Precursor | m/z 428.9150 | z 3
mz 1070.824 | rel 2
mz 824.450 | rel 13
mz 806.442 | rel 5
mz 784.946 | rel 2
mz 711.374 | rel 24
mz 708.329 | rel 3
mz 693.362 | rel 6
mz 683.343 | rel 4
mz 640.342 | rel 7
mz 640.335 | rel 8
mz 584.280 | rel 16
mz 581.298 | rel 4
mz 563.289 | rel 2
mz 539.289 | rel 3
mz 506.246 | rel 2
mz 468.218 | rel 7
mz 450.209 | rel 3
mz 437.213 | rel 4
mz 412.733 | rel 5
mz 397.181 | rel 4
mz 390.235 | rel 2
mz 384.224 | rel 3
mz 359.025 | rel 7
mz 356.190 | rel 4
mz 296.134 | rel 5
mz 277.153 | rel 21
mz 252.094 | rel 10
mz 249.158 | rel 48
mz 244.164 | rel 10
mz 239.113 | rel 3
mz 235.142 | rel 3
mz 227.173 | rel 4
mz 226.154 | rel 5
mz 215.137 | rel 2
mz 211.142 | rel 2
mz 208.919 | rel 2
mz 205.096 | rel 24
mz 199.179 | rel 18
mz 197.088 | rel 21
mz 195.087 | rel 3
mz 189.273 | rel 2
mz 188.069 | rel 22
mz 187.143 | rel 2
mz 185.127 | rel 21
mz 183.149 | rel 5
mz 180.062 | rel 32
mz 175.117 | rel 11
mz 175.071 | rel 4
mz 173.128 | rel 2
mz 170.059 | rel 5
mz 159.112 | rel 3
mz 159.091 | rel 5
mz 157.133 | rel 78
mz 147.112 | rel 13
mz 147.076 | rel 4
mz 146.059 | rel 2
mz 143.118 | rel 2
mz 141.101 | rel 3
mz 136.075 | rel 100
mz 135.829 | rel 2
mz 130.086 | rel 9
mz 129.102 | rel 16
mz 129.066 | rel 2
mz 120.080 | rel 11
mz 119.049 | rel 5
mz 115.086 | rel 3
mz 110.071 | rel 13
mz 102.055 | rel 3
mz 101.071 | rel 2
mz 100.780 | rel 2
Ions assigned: imm. H 110.071 | y1-H2O 129.102 | y1-NH3 130.086 | imm. Y 136.075 | y1 147.112 | a2 157.133 | b2 185.127 | int(HG) 195.087 | int(LI-CO) 199.179 | y2-H2O 226.154 | int(LI) 227.173 | int(TH) 239.113 | y2 244.164 | int(LY-CO) 249.158 | int(LY) 277.153 | int(THG) 296.134 | y7²⁺ 356.190 | y4-H2O 384.224 | int(LYL) 390.235 | int(THGT) 397.181 | y8²⁺ 412.733 | y5 539.289 | y6 640.342 | y7-H2O 693.362 | y7 711.374 | y8-H2O 806.442 | y8 824.450
Leading candidate: ALYLIATHGTPK - 99%
PTMs: none; Formula: C60H97N15O16; Share of listed intensity explained: 63%; Bond coverage: 7 of 11; Order taken from the database: A1-L2, Y3-L4, H8-T10

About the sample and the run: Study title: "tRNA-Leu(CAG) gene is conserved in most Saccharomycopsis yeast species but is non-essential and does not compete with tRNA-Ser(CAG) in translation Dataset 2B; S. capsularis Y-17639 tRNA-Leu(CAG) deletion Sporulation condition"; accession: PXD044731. Taxon: Saccharomycopsis capsularis. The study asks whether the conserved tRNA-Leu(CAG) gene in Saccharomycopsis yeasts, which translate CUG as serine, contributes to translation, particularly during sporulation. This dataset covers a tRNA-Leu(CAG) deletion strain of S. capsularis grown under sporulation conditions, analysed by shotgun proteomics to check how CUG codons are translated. Sample conditions: strain: NRRL Y-17639; genotype: tRNA-Leu(CAG) deletion; material: cells; treatment: sporulation condition; medium: YM agar; time: 24 days at 25 °C. Digestion enzyme: trypsin. The experiment used Q Exactive as its mass spectrometer. These are deconvoluted peaks, so an ion of higher charge, the precursor included, can appear at its 1+ m/z.